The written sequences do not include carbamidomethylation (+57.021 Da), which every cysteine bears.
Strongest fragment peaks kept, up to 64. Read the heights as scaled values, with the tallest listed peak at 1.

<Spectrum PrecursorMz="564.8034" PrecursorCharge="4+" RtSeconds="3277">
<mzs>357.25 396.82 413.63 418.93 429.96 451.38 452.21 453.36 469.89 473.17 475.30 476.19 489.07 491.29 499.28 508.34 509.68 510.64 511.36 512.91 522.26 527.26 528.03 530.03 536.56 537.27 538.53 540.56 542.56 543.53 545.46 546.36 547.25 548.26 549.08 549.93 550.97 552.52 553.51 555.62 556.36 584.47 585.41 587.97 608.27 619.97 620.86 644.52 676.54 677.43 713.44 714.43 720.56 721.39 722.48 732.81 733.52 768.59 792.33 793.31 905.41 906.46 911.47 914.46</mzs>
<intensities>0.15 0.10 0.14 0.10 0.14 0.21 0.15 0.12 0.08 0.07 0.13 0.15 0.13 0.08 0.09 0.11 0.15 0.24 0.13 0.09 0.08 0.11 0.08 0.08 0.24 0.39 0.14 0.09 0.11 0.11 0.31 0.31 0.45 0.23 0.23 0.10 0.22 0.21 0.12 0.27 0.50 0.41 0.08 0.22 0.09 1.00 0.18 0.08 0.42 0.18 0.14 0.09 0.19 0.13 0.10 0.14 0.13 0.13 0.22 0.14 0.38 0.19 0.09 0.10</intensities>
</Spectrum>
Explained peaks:
  584.47 y10++
  619.97 y11++ +A
  676.54 y12++ +I
  768.59 y14++ +AL
  608.27 b5
  792.33 b7 +IA
  905.41 b8 +L
  545.46 b10++ +IA
  793.31 b7 isotope
Best hit: PPYSYIALIAM(+15.99)AIAHAPERR 0.99
Modified residues: oxidation on M11
Chemical formula: C103H162N28O27S
Monoisotopic mass: 2255.1885 Da
Intensity explained: 26%
Bonds covered: 6 of 19
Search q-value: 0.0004
Precursor neutral mass: 2255.184 Da

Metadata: Recorded for this sample: run type: standard; material: synthetic tryptic peptide pool. How were the spectra acquired? On Orbitrap Fusion ETD, using CID. The fragment scans are low resolution (about ±0.5 m/z). The sample consists of synthetic peptides.